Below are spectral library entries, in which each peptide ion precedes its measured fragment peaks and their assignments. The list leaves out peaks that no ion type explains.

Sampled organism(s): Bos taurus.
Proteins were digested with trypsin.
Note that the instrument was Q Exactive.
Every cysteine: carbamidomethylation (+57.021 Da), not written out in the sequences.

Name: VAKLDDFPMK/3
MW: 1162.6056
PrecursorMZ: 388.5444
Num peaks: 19
120.082 88 immonium F
129.103 100 y1-H2O
130.087 21 y1-NH3
143.119 16 a2
147.113 38 y1
153.103 6 b2-H2O
171.114 5 b2
188.108 5 y3(2+)
278.155 14 y2
375.208 37 y3
428.252 4 int(AKLD)
472.243 5 int(KLDD)
497.258 5 y8(2+)
522.277 10 y4
532.778 5 y9(2+)
637.305 5 y5
642.348 10 b6
752.331 12 y6
865.415 30 y7
Probability correct: 99%

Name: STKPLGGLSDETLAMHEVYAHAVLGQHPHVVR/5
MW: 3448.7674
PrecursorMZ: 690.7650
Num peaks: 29
110.072 100 immonium H
136.076 32 immonium Y
175.120 26 y1
299.172 38 b3-H2O
304.189 83 y5(2+)
317.184 25 b3
373.258 20 y3
510.318 19 y4
521.801 29 y9(2+)
571.335 39 y10(2+)
606.854 52 y11(2+)
607.373 66 y5
641.365 25 b7
650.349 51 b13(2+)
653.147 18 y30(5+)
653.347 20 y30(5+)+i
675.384 18 y12(2+)
694.030 19 y18(3+)
694.364 33 y18(3+)+i
717.708 54 y19(3+)
744.430 20 y6
789.086 22 y21(3+)
870.443 25 y23(3+)
899.452 29 y24(3+)
929.510 39 y8
975.022 25 y17(2+)
975.163 57 y27(3+)
1042.594 29 y9
1186.597 20 b12
Probability correct: 99%